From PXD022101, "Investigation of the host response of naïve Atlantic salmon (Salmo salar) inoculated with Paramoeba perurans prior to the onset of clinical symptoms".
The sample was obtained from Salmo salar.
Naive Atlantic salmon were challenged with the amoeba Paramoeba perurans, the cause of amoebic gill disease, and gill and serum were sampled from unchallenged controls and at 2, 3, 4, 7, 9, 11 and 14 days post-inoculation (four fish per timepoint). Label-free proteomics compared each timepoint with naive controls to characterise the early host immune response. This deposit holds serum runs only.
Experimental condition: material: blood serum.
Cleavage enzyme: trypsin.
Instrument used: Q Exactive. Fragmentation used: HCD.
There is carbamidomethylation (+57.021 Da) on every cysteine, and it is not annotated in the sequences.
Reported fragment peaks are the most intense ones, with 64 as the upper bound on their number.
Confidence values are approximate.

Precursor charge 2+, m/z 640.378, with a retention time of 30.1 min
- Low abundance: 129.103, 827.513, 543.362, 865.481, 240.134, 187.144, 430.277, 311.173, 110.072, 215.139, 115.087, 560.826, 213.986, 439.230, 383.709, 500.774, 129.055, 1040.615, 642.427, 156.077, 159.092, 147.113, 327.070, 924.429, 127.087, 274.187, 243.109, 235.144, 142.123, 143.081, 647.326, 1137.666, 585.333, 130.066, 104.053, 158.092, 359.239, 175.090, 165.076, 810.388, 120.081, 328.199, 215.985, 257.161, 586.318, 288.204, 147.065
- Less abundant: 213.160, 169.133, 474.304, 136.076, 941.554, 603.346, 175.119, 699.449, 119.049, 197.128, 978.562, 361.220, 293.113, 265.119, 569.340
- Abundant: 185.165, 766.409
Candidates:
1. AAPVNQGVIAAIR, high
Formula: C56H98N18O16; Backbone bonds with an ion: 11 of 12; Protein: Collagen alpha-3(VI) chain isoform X2 (LOC106581666, A0ABM3DNF4); Protein positions: 2947-2959; Stretches of unproven order: none
Annotation: a2 (115.087) | b2 (143.081) | y1-NH3 (158.092) | y1 (175.119) | b3 (240.134) | y2 (288.204) | y3 (359.239) | y4 (430.277) | y5 (543.362) | y11-NH3++ (560.826) | y11++ (569.340) | y6 (642.427) | y7 (699.449) | y8 (827.513) | y9 (941.554) | y10 (1040.615) | y11 (1137.666)